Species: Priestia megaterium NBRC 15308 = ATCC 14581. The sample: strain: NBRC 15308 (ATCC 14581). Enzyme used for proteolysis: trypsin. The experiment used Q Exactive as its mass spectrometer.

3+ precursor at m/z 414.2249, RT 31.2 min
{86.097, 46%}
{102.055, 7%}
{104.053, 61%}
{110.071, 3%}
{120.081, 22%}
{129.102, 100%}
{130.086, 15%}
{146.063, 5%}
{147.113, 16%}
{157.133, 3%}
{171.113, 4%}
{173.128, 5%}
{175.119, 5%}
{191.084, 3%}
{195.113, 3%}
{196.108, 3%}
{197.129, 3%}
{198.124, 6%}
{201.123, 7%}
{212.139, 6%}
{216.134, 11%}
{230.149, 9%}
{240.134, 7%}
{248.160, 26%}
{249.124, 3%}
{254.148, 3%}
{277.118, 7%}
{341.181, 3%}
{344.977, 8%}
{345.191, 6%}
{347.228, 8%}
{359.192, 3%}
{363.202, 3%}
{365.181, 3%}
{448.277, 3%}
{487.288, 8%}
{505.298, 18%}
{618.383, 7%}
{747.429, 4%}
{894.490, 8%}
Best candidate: MSKFEIGTVTK (99%)
PTMs: none; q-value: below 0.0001; Taxon: Priestia megaterium
Peak labels: 86.097 -> L/I immonium, 102.055 -> E immonium, 104.053 -> M immonium, 120.081 -> F immonium, 129.102 -> y(1)-H2O, 130.086 -> y(1)-NH3, 147.113 -> y(1), 171.113 -> int IG, 173.128 -> int TV-CO, 191.084 -> a(2), 198.124 -> int SK-H2O, 201.123 -> int TV, 216.134 -> int SK, 230.149 -> y(2)-H2O, 248.160 -> y(2), 249.124 -> int FE-CO, 277.118 -> int FE, 345.191 -> int SKF-H2O, 347.228 -> y(3), 359.192 -> int GTVT, 363.202 -> int SKF, 448.277 -> y(4), 487.288 -> y(5)-H2O, 505.298 -> y(5), 618.383 -> y(6), 747.429 -> y(7), 894.490 -> y(8)